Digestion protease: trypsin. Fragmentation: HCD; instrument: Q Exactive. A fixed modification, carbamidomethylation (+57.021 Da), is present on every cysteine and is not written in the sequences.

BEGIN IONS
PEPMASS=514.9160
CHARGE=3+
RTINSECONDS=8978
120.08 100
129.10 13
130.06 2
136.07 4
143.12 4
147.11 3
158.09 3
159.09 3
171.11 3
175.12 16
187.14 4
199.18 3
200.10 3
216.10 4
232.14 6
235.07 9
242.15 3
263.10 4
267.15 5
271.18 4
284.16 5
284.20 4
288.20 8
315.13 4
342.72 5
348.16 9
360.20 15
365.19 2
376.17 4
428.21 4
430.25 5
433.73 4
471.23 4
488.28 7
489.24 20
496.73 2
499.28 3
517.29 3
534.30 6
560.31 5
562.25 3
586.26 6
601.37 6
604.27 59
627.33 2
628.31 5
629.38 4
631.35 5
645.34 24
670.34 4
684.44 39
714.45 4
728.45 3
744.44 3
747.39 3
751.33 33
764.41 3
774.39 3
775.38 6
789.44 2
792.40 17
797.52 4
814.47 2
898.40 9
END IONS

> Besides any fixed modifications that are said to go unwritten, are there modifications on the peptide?
No, none to report.

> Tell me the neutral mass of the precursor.
1541.726 Da, where the mass equals 3 times (m/z − 1.00728).

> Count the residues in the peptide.
13 residues long.

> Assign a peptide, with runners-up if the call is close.
1. KLGMSQFFDEQGR (99%)

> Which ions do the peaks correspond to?
120.08 is imm. F, 143.12 is int LG-CO, 158.09 is y1-NH3, 171.11 is int LG, 175.12 is y1, 216.10 is int SQ, 232.14 is y2, 263.10 is int FD, 315.13 is int EQG, 360.20 is y3, 376.17 is y6 2+, 430.25 is b4, 471.23 is y4-H2O, 489.24 is y4, 586.26 is y5-H2O, 604.27 is y5, 627.33 is b6-H2O, 628.31 is b6-NH3, 645.34 is b6, 751.33 is y6, 764.41 is a7, 774.39 is b7-H2O, 775.38 is b7-NH3, 792.40 is b7, 898.40 is y7

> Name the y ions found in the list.
y1, y2, y3, y4, y5, y6 and y7.

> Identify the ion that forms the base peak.
m/z 120.08 is assigned as imm. F, that is, the immonium ion of phenylalanine.

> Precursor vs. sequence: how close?
Using the theoretical m/z of 514.9172, one obtains an error of -2.3 ppm.

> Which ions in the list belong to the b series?
b4, b6 and b7.